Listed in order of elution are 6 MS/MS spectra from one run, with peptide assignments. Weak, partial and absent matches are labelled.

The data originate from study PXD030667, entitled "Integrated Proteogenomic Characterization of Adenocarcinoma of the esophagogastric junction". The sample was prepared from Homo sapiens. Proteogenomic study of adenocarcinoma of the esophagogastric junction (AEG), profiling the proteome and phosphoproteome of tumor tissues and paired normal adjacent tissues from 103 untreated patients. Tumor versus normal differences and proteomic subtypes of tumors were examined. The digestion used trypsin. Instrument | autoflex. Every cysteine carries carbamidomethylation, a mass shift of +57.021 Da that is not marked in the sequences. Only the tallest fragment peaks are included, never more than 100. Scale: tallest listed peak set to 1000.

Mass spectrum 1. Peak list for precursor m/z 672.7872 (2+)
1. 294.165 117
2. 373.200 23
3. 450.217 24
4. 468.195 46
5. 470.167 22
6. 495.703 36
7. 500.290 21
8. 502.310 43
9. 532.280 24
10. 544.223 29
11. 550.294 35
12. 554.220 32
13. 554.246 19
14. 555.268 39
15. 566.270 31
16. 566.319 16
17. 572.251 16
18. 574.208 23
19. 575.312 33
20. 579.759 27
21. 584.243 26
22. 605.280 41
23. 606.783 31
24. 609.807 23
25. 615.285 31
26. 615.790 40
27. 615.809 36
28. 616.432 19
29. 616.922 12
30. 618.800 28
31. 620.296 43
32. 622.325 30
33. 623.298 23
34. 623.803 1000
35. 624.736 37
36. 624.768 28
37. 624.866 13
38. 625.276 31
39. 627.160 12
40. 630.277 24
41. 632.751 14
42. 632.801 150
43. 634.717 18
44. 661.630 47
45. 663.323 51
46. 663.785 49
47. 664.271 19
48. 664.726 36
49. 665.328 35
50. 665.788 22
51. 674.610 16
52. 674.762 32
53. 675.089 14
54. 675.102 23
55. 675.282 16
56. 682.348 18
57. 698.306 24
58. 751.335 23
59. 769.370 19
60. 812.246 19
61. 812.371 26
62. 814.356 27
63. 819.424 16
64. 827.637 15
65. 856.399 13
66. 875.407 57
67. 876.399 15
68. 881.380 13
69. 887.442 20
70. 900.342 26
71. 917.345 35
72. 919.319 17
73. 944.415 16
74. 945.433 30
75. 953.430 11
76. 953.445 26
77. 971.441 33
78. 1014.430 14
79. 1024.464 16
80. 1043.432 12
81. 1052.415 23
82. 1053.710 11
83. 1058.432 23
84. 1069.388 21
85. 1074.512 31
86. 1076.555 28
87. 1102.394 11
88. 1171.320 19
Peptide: HRPSAGGPDS(ph)AGR, 80%; or other, 20%
Annotated peaks: 470.167 y(4); 294.165 b(2) +HR; 663.323 b(7); 875.407 b(9) +PD; 769.370 y(9)-H3PO4; 856.399 y(10)-H3PO4; 953.445 y(11)-H3PO4; 555.268 y(12)-H3PO4++; 944.415 b(10)-H3PO4; 623.803 p-H3PO4++; 663.785 p-H2O++; 664.271 p-NH3++

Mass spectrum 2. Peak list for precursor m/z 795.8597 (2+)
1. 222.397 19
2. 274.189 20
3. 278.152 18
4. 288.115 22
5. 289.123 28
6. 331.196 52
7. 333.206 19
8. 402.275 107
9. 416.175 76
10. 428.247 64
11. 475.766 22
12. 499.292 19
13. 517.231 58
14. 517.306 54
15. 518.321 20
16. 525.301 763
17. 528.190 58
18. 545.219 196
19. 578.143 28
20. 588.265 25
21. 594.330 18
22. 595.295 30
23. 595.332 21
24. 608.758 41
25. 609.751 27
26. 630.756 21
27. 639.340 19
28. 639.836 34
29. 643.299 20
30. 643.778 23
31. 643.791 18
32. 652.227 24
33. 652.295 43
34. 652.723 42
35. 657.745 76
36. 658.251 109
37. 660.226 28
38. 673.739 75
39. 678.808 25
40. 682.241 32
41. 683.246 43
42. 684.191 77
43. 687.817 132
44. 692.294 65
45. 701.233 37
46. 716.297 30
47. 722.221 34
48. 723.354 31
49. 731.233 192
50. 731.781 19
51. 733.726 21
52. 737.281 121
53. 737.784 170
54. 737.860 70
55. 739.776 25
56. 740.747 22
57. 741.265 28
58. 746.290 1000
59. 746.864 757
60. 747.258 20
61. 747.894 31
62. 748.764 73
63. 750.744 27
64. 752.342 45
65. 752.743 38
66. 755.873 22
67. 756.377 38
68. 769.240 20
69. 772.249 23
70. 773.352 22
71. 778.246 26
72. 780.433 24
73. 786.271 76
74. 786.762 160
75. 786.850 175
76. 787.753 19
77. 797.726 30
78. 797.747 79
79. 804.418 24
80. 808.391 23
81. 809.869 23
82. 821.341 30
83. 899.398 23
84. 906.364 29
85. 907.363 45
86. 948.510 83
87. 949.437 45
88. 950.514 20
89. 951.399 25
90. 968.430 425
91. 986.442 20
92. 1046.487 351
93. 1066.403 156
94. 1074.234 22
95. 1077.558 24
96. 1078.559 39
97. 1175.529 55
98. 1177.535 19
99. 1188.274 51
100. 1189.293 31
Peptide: not identified

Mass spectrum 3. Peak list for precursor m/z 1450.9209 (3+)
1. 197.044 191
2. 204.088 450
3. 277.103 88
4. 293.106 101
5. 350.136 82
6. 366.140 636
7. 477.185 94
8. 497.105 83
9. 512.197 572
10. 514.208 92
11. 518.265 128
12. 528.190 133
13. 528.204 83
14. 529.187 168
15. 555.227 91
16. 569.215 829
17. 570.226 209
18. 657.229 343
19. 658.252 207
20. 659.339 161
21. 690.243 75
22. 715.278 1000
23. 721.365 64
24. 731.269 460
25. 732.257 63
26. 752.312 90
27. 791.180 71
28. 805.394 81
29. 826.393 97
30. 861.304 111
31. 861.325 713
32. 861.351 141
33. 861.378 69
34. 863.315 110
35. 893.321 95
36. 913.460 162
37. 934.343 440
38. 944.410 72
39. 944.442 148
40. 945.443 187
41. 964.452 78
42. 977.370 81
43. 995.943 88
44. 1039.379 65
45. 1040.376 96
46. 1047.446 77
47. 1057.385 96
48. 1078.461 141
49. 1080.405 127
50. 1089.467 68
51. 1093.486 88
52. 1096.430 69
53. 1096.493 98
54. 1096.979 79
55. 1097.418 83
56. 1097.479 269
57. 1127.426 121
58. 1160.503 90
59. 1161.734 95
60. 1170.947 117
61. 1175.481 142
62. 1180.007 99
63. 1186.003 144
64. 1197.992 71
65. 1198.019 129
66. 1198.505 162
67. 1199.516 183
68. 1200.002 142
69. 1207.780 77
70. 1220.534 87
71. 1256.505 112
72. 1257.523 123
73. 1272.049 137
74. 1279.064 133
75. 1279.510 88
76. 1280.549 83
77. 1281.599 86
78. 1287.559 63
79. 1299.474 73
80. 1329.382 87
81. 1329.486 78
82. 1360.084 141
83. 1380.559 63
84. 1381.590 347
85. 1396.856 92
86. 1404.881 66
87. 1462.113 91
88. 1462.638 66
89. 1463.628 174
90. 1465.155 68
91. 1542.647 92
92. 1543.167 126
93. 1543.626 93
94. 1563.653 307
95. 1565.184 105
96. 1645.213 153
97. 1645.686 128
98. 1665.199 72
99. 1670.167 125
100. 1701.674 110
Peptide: none found

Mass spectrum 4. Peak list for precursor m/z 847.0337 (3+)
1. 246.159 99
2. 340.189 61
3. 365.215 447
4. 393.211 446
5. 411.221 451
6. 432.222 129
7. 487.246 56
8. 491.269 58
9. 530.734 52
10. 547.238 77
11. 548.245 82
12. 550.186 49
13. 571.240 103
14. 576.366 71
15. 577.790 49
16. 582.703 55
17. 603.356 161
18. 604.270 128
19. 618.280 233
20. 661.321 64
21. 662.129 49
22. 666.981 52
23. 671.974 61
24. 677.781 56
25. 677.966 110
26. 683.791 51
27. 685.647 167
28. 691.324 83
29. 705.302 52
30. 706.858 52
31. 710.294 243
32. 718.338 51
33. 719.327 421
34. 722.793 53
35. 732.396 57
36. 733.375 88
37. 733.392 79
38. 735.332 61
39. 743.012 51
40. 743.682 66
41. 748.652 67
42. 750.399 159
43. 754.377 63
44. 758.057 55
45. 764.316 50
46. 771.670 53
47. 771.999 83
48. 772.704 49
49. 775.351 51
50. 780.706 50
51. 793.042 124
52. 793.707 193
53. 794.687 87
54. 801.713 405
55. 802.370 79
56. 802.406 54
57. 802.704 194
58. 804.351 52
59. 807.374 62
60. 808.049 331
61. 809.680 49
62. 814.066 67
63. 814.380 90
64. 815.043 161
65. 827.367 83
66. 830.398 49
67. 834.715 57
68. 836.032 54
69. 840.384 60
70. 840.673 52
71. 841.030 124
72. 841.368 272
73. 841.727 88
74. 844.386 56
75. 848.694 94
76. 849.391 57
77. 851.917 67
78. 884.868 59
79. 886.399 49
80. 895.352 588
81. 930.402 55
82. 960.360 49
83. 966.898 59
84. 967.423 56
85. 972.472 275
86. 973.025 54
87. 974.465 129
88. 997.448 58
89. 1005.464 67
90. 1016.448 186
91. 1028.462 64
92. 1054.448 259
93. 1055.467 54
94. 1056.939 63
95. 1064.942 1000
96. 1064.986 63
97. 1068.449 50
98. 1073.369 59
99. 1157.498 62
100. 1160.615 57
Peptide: RDSEATGSASSAPDSMSESGAASPGAR, 40%; or TSRHSSGGGGGGAGGGGGSM(ox)GGGGSGFISGR, 15%; or other, 45%
More than one peptide fits the precursor and some of the fragments.
Annotated peaks for the leading candidate: 246.159 y(2) +AR; 604.270 y(13)++; 804.351 b(8); 710.294 b(15)++; 841.030 p-H2O+++; 841.368 p-NH3+++

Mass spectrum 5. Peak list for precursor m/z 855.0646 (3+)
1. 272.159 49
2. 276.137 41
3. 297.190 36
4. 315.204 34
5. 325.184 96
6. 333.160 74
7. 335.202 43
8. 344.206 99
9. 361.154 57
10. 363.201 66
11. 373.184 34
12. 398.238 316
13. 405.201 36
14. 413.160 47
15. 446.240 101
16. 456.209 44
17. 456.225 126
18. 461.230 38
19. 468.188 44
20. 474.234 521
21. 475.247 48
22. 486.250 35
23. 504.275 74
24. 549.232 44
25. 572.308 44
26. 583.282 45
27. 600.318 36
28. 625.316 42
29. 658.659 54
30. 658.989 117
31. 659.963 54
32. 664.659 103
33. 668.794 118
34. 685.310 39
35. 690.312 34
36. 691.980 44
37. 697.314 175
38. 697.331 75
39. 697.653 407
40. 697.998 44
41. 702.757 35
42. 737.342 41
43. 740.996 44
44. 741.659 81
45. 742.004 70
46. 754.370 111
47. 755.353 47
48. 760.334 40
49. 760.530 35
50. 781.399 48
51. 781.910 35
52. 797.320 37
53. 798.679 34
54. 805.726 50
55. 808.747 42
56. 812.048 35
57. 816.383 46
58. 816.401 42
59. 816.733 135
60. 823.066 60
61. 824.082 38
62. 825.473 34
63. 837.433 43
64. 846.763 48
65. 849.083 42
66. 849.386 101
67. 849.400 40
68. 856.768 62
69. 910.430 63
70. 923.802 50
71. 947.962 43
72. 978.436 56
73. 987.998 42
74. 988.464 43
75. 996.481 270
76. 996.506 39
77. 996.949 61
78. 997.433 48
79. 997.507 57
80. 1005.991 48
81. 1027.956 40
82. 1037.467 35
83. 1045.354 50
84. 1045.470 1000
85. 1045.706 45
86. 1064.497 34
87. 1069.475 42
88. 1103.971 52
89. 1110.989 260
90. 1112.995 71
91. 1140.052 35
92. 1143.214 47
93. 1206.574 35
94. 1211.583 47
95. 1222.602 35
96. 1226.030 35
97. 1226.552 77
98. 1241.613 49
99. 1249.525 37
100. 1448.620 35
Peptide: unidentified

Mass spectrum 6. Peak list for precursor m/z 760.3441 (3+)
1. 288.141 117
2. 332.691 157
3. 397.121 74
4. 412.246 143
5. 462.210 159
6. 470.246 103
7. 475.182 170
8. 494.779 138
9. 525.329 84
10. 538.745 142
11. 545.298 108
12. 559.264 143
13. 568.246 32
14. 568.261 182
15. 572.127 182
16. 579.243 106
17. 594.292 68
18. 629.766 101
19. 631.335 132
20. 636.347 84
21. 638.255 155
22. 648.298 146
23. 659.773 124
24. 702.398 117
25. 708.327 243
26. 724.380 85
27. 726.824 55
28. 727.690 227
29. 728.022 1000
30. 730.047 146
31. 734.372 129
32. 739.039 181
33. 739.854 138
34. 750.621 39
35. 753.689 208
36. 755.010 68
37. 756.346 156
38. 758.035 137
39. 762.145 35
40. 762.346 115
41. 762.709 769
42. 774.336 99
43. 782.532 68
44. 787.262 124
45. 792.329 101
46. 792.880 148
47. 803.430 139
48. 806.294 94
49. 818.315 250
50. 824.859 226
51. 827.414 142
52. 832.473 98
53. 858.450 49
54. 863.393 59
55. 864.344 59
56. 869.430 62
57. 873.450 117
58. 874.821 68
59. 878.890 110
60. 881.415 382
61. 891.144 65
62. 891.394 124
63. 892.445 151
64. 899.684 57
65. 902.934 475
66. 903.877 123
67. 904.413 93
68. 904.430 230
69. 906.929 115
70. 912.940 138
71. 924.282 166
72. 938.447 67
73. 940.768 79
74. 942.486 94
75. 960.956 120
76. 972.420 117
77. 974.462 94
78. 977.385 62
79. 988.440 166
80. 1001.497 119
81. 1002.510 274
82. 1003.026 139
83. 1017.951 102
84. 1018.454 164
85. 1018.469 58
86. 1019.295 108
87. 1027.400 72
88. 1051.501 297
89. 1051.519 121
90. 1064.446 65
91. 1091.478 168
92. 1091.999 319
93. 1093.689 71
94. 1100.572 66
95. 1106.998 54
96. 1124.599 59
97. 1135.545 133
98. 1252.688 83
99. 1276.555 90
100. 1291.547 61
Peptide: unassigned